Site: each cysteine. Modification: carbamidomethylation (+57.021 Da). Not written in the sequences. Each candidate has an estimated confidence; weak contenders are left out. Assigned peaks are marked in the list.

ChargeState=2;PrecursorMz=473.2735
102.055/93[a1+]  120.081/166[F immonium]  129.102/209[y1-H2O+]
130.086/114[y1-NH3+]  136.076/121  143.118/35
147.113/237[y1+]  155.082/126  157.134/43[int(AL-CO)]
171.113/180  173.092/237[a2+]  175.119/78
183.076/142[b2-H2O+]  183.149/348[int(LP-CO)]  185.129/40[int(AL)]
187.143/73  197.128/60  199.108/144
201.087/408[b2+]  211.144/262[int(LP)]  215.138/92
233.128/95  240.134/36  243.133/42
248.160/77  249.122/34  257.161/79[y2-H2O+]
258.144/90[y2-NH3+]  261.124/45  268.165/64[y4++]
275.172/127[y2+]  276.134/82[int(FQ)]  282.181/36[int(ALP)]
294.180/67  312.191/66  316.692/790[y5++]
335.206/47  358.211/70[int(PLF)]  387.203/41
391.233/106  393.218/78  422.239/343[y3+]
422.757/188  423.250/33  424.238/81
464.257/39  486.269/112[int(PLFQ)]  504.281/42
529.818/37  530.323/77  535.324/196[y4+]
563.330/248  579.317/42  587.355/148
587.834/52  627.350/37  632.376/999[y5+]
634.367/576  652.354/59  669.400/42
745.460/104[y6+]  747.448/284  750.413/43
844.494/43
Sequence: EALPLFQK - 99%
Modifications: none | Elemental formula: C45H72N10O12 | Theoretical neutral mass: 944.5331 Da | Share of listed intensity explained: 59% | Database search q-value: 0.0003 | Measured neutral mass: 944.532 Da

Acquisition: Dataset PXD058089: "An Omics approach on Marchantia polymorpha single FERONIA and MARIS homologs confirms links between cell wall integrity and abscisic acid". Sample organism: Marchantia polymorpha. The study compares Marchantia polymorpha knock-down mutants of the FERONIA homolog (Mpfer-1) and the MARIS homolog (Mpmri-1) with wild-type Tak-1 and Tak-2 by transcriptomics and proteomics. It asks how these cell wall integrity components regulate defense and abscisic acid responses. Conditions of this sample: run type: fraction series; material: thallus with rhizoids; pooled conditions: Tak-1, Tak-2, Mpfer-1, Mpmri-1; extract: strong cation exchange fractionation; fraction: SCX fraction 7. Digestion was done with trypsin. Instrument: Q Exactive Plus; fragmentation: HCD.